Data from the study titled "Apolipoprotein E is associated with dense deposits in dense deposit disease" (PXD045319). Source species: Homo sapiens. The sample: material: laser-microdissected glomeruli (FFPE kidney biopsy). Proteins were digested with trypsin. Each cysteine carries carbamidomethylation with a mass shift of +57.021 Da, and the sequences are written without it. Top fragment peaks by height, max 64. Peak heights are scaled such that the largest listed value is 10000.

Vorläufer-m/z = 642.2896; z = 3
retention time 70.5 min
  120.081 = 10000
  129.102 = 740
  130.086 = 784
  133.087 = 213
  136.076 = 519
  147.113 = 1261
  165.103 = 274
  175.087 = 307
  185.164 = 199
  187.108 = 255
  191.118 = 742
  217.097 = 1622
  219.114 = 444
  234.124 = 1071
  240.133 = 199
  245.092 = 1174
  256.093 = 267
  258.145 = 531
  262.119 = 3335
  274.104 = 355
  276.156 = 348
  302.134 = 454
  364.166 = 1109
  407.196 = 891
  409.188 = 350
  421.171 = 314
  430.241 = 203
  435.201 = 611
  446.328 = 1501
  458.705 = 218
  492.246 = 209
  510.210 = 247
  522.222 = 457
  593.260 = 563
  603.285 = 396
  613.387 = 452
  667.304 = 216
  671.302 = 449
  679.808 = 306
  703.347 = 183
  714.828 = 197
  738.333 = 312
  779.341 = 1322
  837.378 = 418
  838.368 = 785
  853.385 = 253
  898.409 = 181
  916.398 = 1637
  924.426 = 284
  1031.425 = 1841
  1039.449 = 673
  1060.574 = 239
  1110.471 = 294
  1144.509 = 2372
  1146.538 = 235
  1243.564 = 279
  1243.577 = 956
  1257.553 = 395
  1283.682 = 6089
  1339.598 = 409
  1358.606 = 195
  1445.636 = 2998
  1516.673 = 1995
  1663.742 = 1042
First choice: FNFASDVLDHWADMEK (prob. 99%)
Calculated mass: 1923.8461 Da; Precursor mass error: +0.4 ppm; Matched intensity: 66%; Bonds covered: 14 of 15; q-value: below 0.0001; Precursor neutral mass: 1923.847 Da
Explained peaks: 120.081 = imm. F | 129.102 = y_1-18 | 130.086 = y_1-17 | 147.113 = y_1 | 191.118 = internal FA-28 | 219.114 = internal FA | 234.124 = a_2 | 245.092 = b_2-17 | 256.093 = internal ASD-18 | 258.145 = y_2-18 | 262.119 = b_2 | 274.104 = internal ASD | 276.156 = y_2 | 302.134 = internal SDV | 407.196 = y_3 | 409.188 = b_3 | 421.171 = internal FASD | 458.705 = y_7(2+) | 510.210 = internal DHWA | 522.222 = y_4 | 593.260 = y_5 | 679.808 = y_11(2+) | 779.341 = y_6 | 916.398 = y_7 | 1031.425 = y_8 | 1144.509 = y_9 | 1243.577 = y_10 | 1358.606 = y_11 | 1445.636 = y_12 | 1516.673 = y_13 | 1663.742 = y_14